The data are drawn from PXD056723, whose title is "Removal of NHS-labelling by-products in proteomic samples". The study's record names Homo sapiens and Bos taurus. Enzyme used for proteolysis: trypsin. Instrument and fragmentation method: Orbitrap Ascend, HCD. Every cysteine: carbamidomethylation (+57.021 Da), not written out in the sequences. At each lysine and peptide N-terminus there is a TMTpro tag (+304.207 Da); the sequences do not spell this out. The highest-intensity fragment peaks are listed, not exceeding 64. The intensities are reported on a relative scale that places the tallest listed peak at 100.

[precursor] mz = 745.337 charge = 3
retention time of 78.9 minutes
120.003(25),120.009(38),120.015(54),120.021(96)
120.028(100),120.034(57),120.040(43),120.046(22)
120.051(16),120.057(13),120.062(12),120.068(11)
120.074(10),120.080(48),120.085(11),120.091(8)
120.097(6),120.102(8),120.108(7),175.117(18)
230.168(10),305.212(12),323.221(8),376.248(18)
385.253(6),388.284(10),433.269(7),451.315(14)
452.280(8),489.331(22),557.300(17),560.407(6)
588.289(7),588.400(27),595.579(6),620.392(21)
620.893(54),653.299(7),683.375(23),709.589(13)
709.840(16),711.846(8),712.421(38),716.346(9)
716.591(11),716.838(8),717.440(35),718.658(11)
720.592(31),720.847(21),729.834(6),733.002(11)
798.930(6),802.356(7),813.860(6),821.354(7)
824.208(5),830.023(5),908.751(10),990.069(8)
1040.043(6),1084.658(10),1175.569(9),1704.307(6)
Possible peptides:
1. AGT[Phospho]GMCPASWRSQLGDR | probable
Elemental formula: C83[13C]7H146N27[15N]2O31PS2; Protein match: Myogenic factor 6 (MYF6, A0A3Q1MBU6); Organism: Bos taurus; Order not fixed by the main ion series: T3-M5, C6-P7, A8-D16
Marked peaks:
175.117  y1
376.248  b1
305.212  whole tag
1175.569  y10
716.838  y12++
588.289  y10++
802.356  b5
433.269  b2
653.299  b4-H2O